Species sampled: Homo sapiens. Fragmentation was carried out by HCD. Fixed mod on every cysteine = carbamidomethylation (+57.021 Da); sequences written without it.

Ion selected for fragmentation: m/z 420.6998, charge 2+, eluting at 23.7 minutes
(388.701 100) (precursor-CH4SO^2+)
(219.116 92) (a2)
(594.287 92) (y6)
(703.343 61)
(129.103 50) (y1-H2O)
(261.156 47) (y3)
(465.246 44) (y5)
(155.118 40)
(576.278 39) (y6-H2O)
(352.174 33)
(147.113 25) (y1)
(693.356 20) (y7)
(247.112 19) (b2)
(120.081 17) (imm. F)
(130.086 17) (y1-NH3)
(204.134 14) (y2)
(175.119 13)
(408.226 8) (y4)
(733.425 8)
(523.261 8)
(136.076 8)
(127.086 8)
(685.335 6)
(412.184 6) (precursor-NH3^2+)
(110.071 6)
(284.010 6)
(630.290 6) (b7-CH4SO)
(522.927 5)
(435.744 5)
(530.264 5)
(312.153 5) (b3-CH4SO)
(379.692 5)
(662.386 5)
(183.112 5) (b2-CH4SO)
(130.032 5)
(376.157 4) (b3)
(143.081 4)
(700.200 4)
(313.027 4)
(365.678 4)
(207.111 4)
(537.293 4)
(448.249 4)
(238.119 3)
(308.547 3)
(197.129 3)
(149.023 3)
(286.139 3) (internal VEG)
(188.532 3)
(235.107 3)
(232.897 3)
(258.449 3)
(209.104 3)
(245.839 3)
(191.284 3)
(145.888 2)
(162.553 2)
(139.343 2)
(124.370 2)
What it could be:
1) M[+15.9949]VEGFGGK - 99%
Modified residues: oxidation on M1 | Precursor mass error: +0.4 ppm | Protein's organism: Homo sapiens | Residues the ladder does not order: none